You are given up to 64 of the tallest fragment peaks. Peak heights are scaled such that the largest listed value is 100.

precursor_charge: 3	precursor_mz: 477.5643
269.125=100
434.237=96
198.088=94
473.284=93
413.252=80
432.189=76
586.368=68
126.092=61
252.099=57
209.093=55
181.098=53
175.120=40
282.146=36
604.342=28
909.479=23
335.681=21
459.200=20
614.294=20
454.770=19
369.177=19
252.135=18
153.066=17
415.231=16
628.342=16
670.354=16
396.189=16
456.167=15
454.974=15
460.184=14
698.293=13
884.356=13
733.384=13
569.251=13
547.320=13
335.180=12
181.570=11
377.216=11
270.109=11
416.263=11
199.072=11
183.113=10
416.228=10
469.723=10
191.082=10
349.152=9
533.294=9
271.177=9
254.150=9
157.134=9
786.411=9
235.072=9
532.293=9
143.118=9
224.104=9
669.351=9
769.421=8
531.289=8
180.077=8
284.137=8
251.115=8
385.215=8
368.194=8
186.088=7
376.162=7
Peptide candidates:
  ASHC[+57.0215]LEEGLGTTR 99%
Elemental formula: C57H95N19O22S
Monoisotopic mass: 1429.6620 Da
Mass error: +6.3 ppm
Explained intensity: 17%
Cleavages seen: 8 of 12
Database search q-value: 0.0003
Protein's organism: Saccharomyces cerevisiae
Stretches of unproven order: A1-C4
Peak labels:
269.125=100 "?"
434.237=96 "y4"
198.088=94 "?"
473.284=93 "?"
413.252=80 "?"
432.189=76 "?"
586.368=68 "?"
126.092=61 "?"
252.099=57 "?"
209.093=55 "?"
181.098=53 "?"
175.120=40 "y1"
282.146=36 "?"
604.342=28 "y6"
909.479=23 "?"
335.681=21 "?"
459.200=20 "?"
614.294=20 "?"
454.770=19 "?"
369.177=19 "?"
252.135=18 "?"
153.066=17 "?"
415.231=16 "?"
628.342=16 "?"
670.354=16 "?"
396.189=16 "?"
456.167=15 "b4"
454.974=15 "?"
460.184=14 "?"
698.293=13 "b6"
884.356=13 "b8"
733.384=13 "y7"
569.251=13 "b5"
547.320=13 "y5"
335.180=12 "?"
181.570=11 "?"
377.216=11 "y3"
270.109=11 "?"
416.263=11 "?"
199.072=11 "?"
183.113=10 "?"
416.228=10 "y4-18"
469.723=10 "?"
191.082=10 "?"
349.152=9 "?"
533.294=9 "?"
271.177=9 "?"
254.150=9 "?"
157.134=9 "?"
786.411=9 "?"
235.072=9 "?"
532.293=9 "?"
143.118=9 "?"
224.104=9 "?"
669.351=9 "?"
769.421=8 "?"
531.289=8 "?"
180.077=8 "?"
284.137=8 "?"
251.115=8 "?"
385.215=8 "?"
368.194=8 "?"
186.088=7 "?"
376.162=7 "?"

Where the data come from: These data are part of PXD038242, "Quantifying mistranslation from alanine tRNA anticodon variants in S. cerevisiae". Sample organism: Saccharomyces cerevisiae. Digestion was done with trypsin. Instrument: Orbitrap Eclipse; fragmentation: HCD.